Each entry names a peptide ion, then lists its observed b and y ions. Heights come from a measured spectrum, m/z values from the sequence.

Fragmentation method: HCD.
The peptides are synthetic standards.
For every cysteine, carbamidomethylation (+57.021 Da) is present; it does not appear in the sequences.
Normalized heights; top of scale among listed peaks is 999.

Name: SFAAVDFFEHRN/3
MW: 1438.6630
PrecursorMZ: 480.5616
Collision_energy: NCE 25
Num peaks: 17
235.108 220 b2
289.162 30 y2
306.145 60 b3
351.670 10 y5++
377.182 10 b4
425.204 60 y6++
426.221 50 y3
482.717 100 y7++
532.251 190 y8++
555.263 50 y4
567.770 290 y9++
603.289 999 y10++
676.823 30 y11++
702.332 60 y5
849.400 40 y6
964.427 70 y7
1063.496 10 y8

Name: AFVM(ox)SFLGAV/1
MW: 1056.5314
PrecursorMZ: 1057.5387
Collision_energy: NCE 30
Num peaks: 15
118.086 20 y1
189.123 40 y2
219.113 500 b2
246.145 50 y3
318.181 999 b3
359.229 90 y4
465.217 719 b4
506.297 40 y5
552.249 480 b5
593.329 30 y6
699.317 360 b6
740.365 30 y7
812.401 130 b7
869.423 140 b8
940.460 70 b9

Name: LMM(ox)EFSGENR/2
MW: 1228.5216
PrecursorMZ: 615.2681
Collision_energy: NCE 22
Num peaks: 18
175.119 40 y1
245.132 260 b2
289.162 100 y2
392.167 200 b3
418.204 30 y3
475.226 230 y4
493.206 999 y8++
521.210 150 b4
558.726 490 y9++
562.258 480 y5
668.278 140 b5
709.326 360 y6
755.310 70 b6
838.369 430 y7
941.374 30 b8
985.404 629 y8
1055.417 20 b9
1116.445 40 y9

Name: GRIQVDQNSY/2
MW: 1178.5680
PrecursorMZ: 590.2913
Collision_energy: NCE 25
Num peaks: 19
182.081 569 y1
214.130 100 b2
269.113 819 y2
327.214 80 b3
335.188 50 b6++
383.156 130 y3
399.217 70 b7++
455.272 519 b4
456.238 210 b8++
499.754 919 b9++
511.215 40 y4
554.341 999 b5
626.242 90 y5
669.368 679 b6
725.310 40 y6
797.426 839 b7
911.469 959 b8
966.453 20 y8
998.501 450 b9

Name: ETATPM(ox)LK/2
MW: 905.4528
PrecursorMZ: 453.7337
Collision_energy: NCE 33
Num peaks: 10
147.113 110 y1
231.098 50 b2
252.646 50 y4++
260.197 80 y2
303.170 30 y5++
407.232 100 y3
504.285 999 y4
605.333 190 y5
676.370 170 y6
777.417 30 y7

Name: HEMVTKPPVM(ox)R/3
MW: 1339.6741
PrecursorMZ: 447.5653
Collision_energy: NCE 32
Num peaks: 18
175.119 110 y1
259.641 180 y4++
267.109 719 b2
308.168 999 y5++
322.154 30 y2
372.215 20 y6++
398.149 390 b3
412.210 160 b7++
421.223 60 y3
497.218 400 b4
518.276 709 y4
537.794 30 y9++
598.265 170 b5
602.315 30 y10++
615.328 749 y5
726.360 80 b6
743.423 30 y6
844.471 40 y7